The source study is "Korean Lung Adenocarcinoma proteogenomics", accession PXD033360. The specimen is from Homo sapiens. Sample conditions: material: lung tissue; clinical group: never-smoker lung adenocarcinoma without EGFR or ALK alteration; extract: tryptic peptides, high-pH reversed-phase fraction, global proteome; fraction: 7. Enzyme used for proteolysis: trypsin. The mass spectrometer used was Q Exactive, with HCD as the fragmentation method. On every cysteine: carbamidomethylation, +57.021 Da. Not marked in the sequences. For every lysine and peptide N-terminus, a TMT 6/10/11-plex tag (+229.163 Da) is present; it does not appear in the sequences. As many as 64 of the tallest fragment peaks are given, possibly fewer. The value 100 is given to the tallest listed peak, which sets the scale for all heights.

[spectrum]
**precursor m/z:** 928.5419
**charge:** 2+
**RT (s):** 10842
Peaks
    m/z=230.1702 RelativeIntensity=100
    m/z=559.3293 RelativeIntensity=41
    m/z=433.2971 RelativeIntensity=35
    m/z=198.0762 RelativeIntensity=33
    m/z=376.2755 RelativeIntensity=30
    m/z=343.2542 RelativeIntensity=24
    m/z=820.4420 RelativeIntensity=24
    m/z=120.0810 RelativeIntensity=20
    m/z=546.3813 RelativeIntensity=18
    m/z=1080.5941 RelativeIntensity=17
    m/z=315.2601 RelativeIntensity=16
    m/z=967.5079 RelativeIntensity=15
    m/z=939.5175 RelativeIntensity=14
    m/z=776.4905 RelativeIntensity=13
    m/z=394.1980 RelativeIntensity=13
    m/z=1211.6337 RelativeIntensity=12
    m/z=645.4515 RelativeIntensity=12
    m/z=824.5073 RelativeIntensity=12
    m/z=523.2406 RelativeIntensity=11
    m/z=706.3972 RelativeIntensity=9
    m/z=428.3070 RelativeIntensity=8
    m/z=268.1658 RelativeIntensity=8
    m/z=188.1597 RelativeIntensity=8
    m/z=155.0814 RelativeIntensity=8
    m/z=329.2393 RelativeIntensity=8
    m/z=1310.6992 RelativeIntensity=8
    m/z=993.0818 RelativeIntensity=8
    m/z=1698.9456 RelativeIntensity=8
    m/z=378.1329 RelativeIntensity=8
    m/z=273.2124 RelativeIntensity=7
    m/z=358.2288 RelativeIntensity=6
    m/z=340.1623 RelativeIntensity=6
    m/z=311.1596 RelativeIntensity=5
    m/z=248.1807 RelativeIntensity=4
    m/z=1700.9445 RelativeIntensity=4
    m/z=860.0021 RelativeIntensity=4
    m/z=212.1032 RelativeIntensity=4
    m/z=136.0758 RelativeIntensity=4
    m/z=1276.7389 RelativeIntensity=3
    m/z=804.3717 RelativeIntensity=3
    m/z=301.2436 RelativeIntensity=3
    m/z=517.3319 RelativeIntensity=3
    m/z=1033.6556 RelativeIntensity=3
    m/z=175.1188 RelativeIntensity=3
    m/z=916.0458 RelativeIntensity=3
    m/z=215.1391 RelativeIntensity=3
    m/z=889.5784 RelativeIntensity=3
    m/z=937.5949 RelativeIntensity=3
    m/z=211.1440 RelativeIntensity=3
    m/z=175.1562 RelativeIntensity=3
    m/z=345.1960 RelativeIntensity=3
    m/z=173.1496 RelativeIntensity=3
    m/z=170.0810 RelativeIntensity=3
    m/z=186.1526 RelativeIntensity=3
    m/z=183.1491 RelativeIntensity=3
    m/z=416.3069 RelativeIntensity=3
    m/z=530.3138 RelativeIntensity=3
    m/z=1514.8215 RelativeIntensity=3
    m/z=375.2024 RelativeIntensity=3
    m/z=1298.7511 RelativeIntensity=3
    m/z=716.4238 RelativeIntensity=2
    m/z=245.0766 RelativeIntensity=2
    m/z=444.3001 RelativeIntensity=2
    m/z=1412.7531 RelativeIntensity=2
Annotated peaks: 230.1702 -> whole tag, 559.3293 -> b3, 433.2971 -> y2, 376.2755 -> y1, 343.2542 -> b1, 820.4420 -> b5, 120.0810 -> immonium F, 546.3813 -> y3, 1080.5941 -> b7, 315.2601 -> a1, 967.5079 -> b6, 939.5175 -> a6, 776.4905 -> y5, 1211.6337 -> b8, 645.4515 -> y4, 706.3972 -> b4, 1310.6992 -> b9, 889.5784 -> y6, 416.3069 -> a2, 375.2024 -> internal NFL, 444.3001 -> b2
Leading candidate: LTDFNFLMVLGK - 99%
Modified residues: only the fixed ones | Molecular formula: C82[13C]8H144N16[15N]2O21S | Precursor error: +0.5 ppm | Share of listed intensity explained: 64% | Cleavages seen: 11 of 11 | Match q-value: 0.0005 | Measured neutral mass: 1855.069 Da | Stretches of unproven order: none